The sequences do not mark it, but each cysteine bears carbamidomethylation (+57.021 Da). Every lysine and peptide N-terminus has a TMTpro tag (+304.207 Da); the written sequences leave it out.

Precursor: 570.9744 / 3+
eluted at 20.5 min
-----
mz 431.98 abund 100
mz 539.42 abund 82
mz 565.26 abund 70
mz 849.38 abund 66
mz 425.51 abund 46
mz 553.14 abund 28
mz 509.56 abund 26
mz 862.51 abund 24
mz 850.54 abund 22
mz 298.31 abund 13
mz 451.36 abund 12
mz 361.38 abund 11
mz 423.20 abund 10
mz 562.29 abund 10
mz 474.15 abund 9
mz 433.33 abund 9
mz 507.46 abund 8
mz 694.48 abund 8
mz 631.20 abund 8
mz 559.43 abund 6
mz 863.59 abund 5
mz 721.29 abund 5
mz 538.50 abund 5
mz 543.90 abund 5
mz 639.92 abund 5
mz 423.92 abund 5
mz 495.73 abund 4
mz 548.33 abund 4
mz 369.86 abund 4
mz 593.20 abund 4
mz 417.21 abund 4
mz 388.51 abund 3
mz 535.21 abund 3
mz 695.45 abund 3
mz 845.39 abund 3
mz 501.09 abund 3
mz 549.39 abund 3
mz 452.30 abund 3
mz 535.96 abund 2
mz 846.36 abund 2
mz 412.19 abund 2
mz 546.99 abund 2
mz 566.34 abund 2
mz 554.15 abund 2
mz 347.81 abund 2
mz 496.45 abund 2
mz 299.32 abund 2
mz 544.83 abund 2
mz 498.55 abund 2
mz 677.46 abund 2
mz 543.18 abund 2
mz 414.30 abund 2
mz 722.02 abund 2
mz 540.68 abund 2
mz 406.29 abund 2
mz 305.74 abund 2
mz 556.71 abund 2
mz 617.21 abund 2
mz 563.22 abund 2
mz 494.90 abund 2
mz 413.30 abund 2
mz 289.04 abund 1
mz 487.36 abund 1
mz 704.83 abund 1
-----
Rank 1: QCQQPAENK - 99%
Modifications: only the fixed ones | Molecular formula: C59[13C]14H121N17[15N]4O23S | Mass error: -0.1 ppm | Explained intensity: 52% | Backbone bonds with an ion: 7 of 8 | Protein: Adenylyl cyclase-associated protein 1 (CAP1, Q01518) | Residues: 92-100 | Protein's organism: Homo sapiens | Measured neutral mass: 1709.901 Da | Specificity: one end was not made by the enzyme | Stretches of unproven order: E7-N8
Fragment ions: 431.98 y5++ | 849.38 b4 | 425.51 b4++ | 509.56 b6++ | 862.51 y5 | 850.54 b4 M+1 | 451.36 y1 | 361.38 b3++ | 474.15 b5++ | 433.33 b1 | 694.48 y3 | 863.59 y5 M+1 | 721.29 b3 | 639.92 y8++ | 593.20 b2 | 695.45 y3 M+1 | 452.30 y1 M+1

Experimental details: The sample originates from Homo sapiens. Conditions of this sample: material: cultured cells; health: pancreatic ductal adenocarcinoma (KRAS mutant); extract: total peptides (global proteome); multiplexed conditions: SCH772984 1 uM vs vehicle (DMSO), 1 h and 24 h; fraction: 15. Peptides were produced with trypsin as the protease. The peptide ions were fragmented by CID; the mass spectrometer was Orbitrap Fusion Lumos. Low-resolution MS/MS; allow 0.5 m/z on fragment masses.